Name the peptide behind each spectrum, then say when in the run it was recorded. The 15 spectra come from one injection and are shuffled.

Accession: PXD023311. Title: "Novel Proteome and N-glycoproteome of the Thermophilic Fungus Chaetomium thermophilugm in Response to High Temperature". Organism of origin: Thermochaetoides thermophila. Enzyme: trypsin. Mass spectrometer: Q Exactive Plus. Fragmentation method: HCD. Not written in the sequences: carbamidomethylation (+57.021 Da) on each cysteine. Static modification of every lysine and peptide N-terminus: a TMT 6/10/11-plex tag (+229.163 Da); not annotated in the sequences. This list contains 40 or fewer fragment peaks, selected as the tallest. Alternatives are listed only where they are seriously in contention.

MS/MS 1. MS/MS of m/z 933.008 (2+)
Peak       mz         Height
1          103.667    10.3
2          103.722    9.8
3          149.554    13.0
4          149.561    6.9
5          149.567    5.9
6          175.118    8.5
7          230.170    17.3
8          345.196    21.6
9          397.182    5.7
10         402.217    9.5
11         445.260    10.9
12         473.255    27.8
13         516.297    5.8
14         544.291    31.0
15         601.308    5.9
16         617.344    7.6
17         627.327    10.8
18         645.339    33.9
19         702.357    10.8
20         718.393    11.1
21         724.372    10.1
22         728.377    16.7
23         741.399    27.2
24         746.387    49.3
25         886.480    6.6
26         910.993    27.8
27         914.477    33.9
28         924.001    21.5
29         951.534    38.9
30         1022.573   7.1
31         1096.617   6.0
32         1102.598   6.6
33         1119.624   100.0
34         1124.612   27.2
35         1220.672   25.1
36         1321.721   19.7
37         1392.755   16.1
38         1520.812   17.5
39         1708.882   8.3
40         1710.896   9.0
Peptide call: DGAATTPAPLPNANIGR
Reliability: 99%
Peak annotations:
175.118  y1
741.399  y7
951.534  y9
1022.573  y10
1119.624  y11
1220.672  y12
1321.721  y13
1392.755  y14
345.196  b1
402.217  b2
473.255  b3
544.291  b4
645.339  b5
746.387  b6
914.477  b8
1124.612  b10
724.372  y7-NH3
1102.598  y11-NH3
627.327  b5-H2O
728.377  b6-H2O
445.260  a3
516.297  a4
617.344  a5
718.393  a6
886.480  a8
1096.617  a10
924.001  parent-H2O^2+
397.182  int. PNAN
230.170  intact tag
tR = 16.8 min

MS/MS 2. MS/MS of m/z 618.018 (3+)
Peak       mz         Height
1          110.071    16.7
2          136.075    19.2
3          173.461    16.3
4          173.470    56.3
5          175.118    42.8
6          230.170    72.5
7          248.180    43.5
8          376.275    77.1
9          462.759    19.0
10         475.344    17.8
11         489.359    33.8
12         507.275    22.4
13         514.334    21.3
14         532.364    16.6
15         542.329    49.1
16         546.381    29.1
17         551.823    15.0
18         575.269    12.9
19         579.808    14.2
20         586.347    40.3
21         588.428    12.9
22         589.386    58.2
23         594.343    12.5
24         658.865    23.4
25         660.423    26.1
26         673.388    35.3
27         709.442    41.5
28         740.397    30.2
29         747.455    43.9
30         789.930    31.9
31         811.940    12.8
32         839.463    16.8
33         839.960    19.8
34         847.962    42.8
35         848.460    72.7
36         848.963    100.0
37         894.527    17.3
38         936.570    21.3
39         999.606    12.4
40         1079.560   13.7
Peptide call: GGYPPKEEYVVR
Reliability: 98%
Peak annotations:
175.118  y1
673.388  y9^2+
507.275  b3
594.343  b7^2+
658.865  b8^2+
740.397  b9^2+
789.930  b10^2+
839.463  b11^2+
136.075  imm. Y
230.170  intact tag
839.960  b11^2+ isotope
tR = 15.0 min

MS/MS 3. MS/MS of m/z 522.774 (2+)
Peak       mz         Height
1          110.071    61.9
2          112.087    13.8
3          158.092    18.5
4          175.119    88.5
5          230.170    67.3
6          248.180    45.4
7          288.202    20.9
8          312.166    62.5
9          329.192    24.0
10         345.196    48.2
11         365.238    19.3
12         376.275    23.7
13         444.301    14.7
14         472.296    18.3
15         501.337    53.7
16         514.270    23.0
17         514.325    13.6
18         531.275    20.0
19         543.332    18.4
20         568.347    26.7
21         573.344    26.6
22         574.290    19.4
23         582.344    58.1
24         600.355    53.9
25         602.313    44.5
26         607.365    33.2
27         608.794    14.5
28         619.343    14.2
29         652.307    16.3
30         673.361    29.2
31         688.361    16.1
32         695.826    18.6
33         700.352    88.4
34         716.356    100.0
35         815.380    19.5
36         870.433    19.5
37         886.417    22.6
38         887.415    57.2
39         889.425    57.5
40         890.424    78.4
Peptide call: DWANPGR
Reliability: 98%
Peak annotations:
175.119  y1
329.192  y3
514.270  y5
700.352  y6
345.196  b1
531.275  b2
602.313  b3
716.356  b4
870.433  b6
158.092  y1-NH3
312.166  y3-NH3
688.361  a4
112.087  imm. R-NH3
230.170  intact tag
tR = 14.3 min

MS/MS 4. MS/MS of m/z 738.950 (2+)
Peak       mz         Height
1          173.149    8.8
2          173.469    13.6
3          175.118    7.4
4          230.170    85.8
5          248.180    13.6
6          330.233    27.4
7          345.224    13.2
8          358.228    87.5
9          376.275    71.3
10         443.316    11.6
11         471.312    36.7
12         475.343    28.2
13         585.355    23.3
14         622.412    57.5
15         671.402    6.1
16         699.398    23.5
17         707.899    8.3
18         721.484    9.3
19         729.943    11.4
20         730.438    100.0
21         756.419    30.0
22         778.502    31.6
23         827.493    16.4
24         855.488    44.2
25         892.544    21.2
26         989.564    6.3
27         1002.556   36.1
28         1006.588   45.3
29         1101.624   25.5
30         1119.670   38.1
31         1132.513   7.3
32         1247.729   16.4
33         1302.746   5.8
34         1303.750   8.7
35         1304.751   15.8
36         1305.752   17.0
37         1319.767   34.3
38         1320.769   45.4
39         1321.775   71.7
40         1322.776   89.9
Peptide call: QINNGVFVK
Reliability: 99%
Peak annotations:
376.275  y1
475.343  y2
622.412  y3
721.484  y4
778.502  y5
892.544  y6
1006.588  y7
1119.670  y8
358.228  b1
471.312  b2
585.355  b3
699.398  b4
756.419  b5
855.488  b6
1002.556  b7
1101.624  b8
989.564  y7-NH3
330.233  a1
443.316  a2
671.402  a4
827.493  a6
729.943  parent-H2O^2+
730.438  parent-NH3^2+
230.170  intact tag
tR = 20.3 min

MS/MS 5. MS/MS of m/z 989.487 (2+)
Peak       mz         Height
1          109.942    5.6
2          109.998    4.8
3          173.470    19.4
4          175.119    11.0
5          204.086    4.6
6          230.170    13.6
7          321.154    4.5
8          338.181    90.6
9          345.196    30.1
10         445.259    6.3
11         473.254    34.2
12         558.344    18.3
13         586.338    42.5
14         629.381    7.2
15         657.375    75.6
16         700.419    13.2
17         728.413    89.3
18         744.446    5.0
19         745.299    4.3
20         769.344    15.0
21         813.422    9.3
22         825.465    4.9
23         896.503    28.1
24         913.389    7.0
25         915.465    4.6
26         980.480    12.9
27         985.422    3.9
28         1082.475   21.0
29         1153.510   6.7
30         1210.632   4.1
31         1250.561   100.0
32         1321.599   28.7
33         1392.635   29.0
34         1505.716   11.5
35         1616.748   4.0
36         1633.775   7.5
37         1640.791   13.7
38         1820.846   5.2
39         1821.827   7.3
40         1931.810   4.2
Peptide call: DQLAAPAPSESAASDYR
Reliability: 99%
Peak annotations:
175.119  y1
338.181  y2
769.344  y7
985.422  y9
1082.475  y10
1153.510  y11
1250.561  y12
1321.599  y13
1392.635  y14
1505.716  y15
1633.775  y16
345.196  b1
473.254  b2
586.338  b3
657.375  b4
728.413  b5
825.465  b6
896.503  b7
1640.791  b15
321.154  y2-NH3
1616.748  y16-NH3
445.259  a2
558.344  a3
629.381  a4
700.419  a5
980.480  parent-H2O^2+
230.170  intact tag
tR = 15.5 min

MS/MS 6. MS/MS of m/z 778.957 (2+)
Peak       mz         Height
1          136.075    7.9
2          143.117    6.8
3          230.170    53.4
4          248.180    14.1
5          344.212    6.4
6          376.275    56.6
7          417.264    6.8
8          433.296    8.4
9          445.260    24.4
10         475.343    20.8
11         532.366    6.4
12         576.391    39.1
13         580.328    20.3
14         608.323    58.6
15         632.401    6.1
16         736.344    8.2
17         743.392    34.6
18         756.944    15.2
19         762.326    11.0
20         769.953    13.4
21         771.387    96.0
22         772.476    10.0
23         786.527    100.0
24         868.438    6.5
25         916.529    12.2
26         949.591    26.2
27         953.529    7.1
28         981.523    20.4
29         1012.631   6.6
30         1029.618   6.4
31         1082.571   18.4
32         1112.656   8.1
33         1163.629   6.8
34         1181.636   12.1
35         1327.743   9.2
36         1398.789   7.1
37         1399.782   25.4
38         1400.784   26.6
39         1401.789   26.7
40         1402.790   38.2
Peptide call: GGTYYPITVK
Reliability: 99%
Peak annotations:
376.275  y1
475.343  y2
576.391  y3
786.527  y5
949.591  y6
1112.656  y7
344.212  b2
445.260  b3
608.323  b4
771.387  b5
868.438  b6
981.523  b7
1082.571  b8
1181.636  b9
1163.629  b9-H2O
417.264  a3
580.328  a4
743.392  a5
953.529  a7
769.953  parent-H2O^2+
136.075  imm. Y
230.170  intact tag
tR = 21.8 min

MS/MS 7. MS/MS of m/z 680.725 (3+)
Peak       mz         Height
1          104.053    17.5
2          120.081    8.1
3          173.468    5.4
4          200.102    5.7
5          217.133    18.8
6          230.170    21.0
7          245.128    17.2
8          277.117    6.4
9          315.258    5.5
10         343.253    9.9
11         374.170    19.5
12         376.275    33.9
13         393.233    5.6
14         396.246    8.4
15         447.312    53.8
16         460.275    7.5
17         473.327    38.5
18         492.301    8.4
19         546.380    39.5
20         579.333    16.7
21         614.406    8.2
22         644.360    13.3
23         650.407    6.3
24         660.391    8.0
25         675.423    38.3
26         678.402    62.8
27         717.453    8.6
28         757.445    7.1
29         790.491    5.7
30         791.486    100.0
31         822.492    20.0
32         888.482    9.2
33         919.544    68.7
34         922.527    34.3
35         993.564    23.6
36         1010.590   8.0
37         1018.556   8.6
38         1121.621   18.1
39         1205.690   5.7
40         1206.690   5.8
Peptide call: YVSVLMAQPFEVAK
Reliability: 99%
Peak annotations:
376.275  y1
447.312  y2
546.380  y3
675.423  y4
822.492  y5
919.544  y6
460.275  y6^2+
393.233  b1
492.301  b2
579.333  b3
678.402  b4
791.486  b5
922.527  b6
993.564  b7
1121.621  b8
660.391  b4-H2O
650.407  a4
200.102  int. AQ
217.133  int. PF-CO
245.128  int. PF
277.117  int. FE
374.170  int. PFE
104.053  imm. M
120.081  imm. F
230.170  intact tag
tR = 32.9 min

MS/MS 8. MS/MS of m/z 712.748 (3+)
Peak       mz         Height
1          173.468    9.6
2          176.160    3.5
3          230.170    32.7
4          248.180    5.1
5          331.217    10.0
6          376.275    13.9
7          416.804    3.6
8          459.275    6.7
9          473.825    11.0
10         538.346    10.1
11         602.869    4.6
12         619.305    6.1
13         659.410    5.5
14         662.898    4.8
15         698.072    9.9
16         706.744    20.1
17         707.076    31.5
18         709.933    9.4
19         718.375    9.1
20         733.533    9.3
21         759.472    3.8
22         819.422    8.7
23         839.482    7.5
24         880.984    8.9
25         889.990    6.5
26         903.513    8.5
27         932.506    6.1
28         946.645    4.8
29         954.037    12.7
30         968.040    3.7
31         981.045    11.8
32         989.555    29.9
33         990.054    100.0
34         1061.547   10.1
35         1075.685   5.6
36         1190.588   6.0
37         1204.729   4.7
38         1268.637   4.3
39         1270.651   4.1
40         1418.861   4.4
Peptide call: TQCVTLEENVKK
Reliability: 99%
Peak annotations:
376.275  y1
733.533  y2
416.804  y3^2+
946.645  y4
473.825  y4^2+
1075.685  y5
538.346  y5^2+
1204.729  y6
602.869  y6^2+
659.410  y7^2+
1418.861  y8
709.933  y8^2+
759.472  y9^2+
839.482  y10^2+
903.513  y11^2+
331.217  b1
459.275  b2
619.305  b3
718.375  b4
819.422  b5
932.506  b6
1061.547  b7
1190.588  b8
880.984  b11^2+
706.744  parent-H2O^3+
707.076  parent-NH3^3+
230.170  intact tag
tR = 16.2 min

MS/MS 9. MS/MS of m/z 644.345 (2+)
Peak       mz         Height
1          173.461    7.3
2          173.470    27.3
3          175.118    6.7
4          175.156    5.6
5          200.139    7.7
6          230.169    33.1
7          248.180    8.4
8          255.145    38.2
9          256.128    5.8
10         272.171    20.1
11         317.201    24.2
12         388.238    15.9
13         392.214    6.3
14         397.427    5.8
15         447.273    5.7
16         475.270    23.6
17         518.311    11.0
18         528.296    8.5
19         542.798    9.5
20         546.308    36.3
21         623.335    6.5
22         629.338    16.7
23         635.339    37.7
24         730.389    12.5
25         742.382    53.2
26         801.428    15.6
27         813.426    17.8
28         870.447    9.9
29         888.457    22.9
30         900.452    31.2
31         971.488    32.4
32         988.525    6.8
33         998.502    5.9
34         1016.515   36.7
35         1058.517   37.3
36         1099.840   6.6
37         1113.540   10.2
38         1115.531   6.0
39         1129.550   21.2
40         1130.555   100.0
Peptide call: SASAPSASQPR
Reliability: 99%
Peak annotations:
175.118  y1
272.171  y2
742.382  y7
813.426  y8
900.452  y9
971.488  y10
317.201  b1
388.238  b2
475.270  b3
546.308  b4
730.389  b6
801.428  b7
888.457  b8
1016.515  b9
255.145  y2-NH3
528.296  b4-H2O
870.447  b8-H2O
998.502  b9-H2O
447.273  a3
518.311  a4
988.525  a9
635.339  parent-H2O^2+
256.128  int. SAP
230.169  intact tag
tR = 6.9 min

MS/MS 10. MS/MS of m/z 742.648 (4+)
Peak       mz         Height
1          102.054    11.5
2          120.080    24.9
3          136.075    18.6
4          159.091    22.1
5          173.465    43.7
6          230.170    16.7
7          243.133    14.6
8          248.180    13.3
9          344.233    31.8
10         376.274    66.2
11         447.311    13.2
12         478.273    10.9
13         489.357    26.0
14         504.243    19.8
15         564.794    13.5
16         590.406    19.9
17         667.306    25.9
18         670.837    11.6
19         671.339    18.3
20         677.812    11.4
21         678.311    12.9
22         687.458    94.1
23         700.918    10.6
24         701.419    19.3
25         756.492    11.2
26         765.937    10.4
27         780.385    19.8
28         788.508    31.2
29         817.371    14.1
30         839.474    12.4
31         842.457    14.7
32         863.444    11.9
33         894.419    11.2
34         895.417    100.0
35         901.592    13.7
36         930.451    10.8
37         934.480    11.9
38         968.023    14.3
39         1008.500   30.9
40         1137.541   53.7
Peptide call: NCYLDIEPFSIENELLTPTLK
Reliability: 99%
Peak annotations:
376.274  y1
489.357  y2
590.406  y3
687.458  y4
344.233  y4^2+
788.508  y5
901.592  y6
504.243  b2
667.306  b3
780.385  b4
895.417  b5
1008.500  b6
1137.541  b7
243.133  int. IE
102.054  imm. E
120.080  imm. F
136.075  imm. Y
230.170  intact tag
tR = 35.4 min

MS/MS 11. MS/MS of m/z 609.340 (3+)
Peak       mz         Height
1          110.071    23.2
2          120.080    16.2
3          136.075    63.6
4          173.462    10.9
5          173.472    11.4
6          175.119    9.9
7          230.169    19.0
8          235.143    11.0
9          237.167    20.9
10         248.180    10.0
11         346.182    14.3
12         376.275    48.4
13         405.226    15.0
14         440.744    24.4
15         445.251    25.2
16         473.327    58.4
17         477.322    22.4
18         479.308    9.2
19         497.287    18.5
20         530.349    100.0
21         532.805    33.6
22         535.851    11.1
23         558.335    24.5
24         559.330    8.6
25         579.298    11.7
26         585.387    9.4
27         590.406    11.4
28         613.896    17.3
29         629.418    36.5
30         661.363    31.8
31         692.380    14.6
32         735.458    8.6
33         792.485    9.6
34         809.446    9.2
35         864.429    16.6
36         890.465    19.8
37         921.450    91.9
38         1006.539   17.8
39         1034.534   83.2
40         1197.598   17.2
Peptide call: YEGLGDGLYVGPK
Reliability: 99%
Peak annotations:
376.275  y1
473.327  y2
237.167  y2^2+
530.349  y3
629.418  y4
792.485  y5
579.298  b3
692.380  b4
864.429  b6
921.450  b7
1034.534  b8
1197.598  b9
1006.539  a8
136.075  imm. Y
230.169  intact tag
tR = 26.4 min

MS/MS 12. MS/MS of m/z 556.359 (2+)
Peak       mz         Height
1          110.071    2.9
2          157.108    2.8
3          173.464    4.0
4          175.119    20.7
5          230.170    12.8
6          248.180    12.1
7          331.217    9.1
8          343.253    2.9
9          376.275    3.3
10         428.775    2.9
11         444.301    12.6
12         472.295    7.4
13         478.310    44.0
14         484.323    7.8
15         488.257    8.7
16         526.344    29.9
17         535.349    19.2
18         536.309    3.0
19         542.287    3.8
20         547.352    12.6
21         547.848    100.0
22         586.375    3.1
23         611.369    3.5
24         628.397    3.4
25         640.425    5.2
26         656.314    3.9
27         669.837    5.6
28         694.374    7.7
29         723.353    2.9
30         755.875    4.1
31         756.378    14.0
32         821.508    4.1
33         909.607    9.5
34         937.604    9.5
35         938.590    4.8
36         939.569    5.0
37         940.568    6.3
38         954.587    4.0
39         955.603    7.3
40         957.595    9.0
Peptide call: LERPLVR
Reliability: 95%
Peak annotations:
175.119  y1
484.323  y4
640.425  y5
343.253  b1
472.295  b2
628.397  b3
937.604  b6
157.108  y1-H2O
611.369  b3-NH3
821.508  b5-NH3
444.301  a2
909.607  a6
547.352  parent-H2O^2+
547.848  parent-NH3^2+
230.170  intact tag
tR = 12.4 min

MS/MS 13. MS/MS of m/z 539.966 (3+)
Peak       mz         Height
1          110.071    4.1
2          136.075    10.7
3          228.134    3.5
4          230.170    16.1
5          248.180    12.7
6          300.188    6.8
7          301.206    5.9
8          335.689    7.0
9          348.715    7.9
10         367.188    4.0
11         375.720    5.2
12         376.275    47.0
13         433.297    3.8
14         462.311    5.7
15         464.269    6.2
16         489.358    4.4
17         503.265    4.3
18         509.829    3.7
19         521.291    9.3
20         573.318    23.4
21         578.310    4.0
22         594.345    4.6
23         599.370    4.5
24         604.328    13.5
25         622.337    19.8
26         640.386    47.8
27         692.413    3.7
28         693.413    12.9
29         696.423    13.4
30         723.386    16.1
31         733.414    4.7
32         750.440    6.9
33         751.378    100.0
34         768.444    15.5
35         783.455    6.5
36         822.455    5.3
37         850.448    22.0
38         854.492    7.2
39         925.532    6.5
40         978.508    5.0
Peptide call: AYGTEVQTYK
Reliability: 99%
Peak annotations:
376.275  y1
640.386  y3
768.444  y4
301.206  b1
464.269  b2
521.291  b3
622.337  b4
751.378  b5
850.448  b6
978.508  b7
750.440  y4-H2O
375.720  y4-H2O^2+
604.328  b4-H2O
594.345  a4
723.386  a5
822.455  a6
228.134  int. VQ
136.075  imm. Y
230.170  intact tag
tR = 16.9 min

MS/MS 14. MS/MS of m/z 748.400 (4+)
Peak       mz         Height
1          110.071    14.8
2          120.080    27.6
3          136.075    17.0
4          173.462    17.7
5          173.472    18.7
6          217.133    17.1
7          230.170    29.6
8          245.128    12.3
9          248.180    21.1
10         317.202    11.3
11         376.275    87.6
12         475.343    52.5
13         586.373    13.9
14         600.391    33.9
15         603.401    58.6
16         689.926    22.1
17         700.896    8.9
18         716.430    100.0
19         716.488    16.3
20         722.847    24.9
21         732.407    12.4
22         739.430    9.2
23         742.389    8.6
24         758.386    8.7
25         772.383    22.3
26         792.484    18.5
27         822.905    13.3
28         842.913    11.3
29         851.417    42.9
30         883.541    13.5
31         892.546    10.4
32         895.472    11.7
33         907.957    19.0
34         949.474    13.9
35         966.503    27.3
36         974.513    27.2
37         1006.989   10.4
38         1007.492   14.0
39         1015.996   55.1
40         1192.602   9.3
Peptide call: SLASSGYAPEHDVTGITDPFLQVK
Reliability: 99%
Peak annotations:
376.275  y1
475.343  y2
603.401  y3
716.488  y4
317.202  b1
732.407  b6
895.472  b7
966.503  b8
1192.602  b10
722.847  b12^2+
772.383  b13^2+
822.905  b14^2+
851.417  b15^2+
907.957  b16^2+
1015.996  b18^2+
586.373  y3-NH3
949.474  b17-H2O^2+
1006.989  b18-H2O^2+
217.133  int. PF-CO
245.128  int. PF
110.071  imm. H
120.080  imm. F
136.075  imm. Y
230.170  intact tag
1007.492  b18-H2O^2+ isotope
tR = 28.5 min

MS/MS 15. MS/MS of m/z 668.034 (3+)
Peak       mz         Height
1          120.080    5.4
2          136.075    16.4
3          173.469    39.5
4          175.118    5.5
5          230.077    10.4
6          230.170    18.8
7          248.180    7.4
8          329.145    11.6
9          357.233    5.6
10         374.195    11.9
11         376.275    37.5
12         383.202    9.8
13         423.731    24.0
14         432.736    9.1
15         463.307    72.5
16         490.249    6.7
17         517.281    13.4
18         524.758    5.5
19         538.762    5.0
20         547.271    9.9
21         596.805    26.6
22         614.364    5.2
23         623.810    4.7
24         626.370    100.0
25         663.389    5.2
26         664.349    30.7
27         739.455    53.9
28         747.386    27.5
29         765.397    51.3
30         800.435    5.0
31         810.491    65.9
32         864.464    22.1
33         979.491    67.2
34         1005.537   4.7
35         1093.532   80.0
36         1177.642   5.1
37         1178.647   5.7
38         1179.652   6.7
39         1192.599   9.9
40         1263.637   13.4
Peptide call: EGTFTVDNVALYSK
Reliability: 99%
Peak annotations:
376.275  y1
463.307  y2
626.370  y3
739.455  y4
810.491  y5
517.281  b3
664.349  b4
765.397  b5
864.464  b6
979.491  b7
1093.532  b8
1192.599  b9
1263.637  b10
747.386  b5-H2O
230.077  int. DN
329.145  int. VDN
120.080  imm. F
136.075  imm. Y
230.170  intact tag
tR = 26.7 min